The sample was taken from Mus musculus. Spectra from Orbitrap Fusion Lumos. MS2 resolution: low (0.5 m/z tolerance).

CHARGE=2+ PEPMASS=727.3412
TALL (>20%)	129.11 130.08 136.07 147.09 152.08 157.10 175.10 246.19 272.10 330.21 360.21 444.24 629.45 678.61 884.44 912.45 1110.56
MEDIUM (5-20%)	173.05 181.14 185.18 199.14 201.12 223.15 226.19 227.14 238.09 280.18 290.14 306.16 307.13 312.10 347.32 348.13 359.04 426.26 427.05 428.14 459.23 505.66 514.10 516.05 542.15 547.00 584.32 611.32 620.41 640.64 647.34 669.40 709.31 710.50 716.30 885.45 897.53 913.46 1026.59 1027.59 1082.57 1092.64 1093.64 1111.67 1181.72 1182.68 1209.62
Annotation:
m/z 147.09: y1 +K
m/z 246.19: y2 +V
m/z 347.32: y3 +T
m/z 444.24: y4 +P
m/z 640.64: y6 +PV
m/z 897.53: y8 +TR
m/z 1026.59: y9 +E
m/z 428.14: b3 +S(ph)ME
m/z 129.11: y1-H2O
m/z 426.26: y4-H2O
m/z 201.12: b2-H3PO4
m/z 459.23: b4-H3PO4
m/z 716.30: b6-H3PO4
m/z 912.45: b8-H3PO4
m/z 1110.56: b10-H3PO4
m/z 1209.62: b11-H3PO4
m/z 330.21: b3-H3PO4 or y3-NH3
m/z 678.61: precursor-H3PO4²⁺
m/z 913.46: b8-H3PO4 iso1
m/z 1027.59: y9 iso1
m/z 1111.67: b10-H3PO4 iso1
Matches:
1) S(ph)MEETRPVPTVK - 99%
Modifications: phosphorylation on S1
Elemental formula: C58H101N16O23PS
Calculated mass: 1452.6684 Da
Precursor mass error: -0.4 ppm
Cleavages seen: 7 of 11
Protein match: Zinc finger ZZ-type and EF-hand domain-containing protein 1 (Zzef1, Q5SSH7)
Species: Mus musculus